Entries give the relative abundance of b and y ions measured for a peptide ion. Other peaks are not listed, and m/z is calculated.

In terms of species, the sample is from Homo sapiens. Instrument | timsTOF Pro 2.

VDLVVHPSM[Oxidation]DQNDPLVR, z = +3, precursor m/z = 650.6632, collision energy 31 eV
484.32: 100 <y4>
599.35: 66 <y5>
713.39: 79 <y6>
811.90: 92 <y14^2>
868.44: 92 <y15^2>
925.96: 47 <y16^2>

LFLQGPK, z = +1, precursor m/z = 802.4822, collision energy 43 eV
244.17: 100 <y2>
301.19: 64 <y3>
374.24: 57 <b3>
429.25: 82 <y4>
502.30: 74 <b4>
542.33: 86 <y5>
559.32: 63 <b5>
689.40: 52 <y6>

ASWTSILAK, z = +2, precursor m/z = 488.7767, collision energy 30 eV
331.23: 27 <y3>
444.32: 47 <y4>
531.35: 51 <y5>
632.40: 100 <y6>
818.48: 62 <y7>
905.51: 22 <y8>

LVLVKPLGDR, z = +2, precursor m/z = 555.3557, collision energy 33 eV
326.24: 37 <b3>
425.31: 25 <b4>
557.30: 100 <y5>
685.40: 25 <y6>
784.47: 74 <y7>
897.55: 30 <y8>
935.59: 21 <b9>

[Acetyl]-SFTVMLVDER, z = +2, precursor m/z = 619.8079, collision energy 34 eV
419.19: 64 <y3>
518.26: 44 <y4>
631.34: 51 <y5>
721.36: 100 <b6>
820.43: 65 <b7>
861.45: 40 <y7>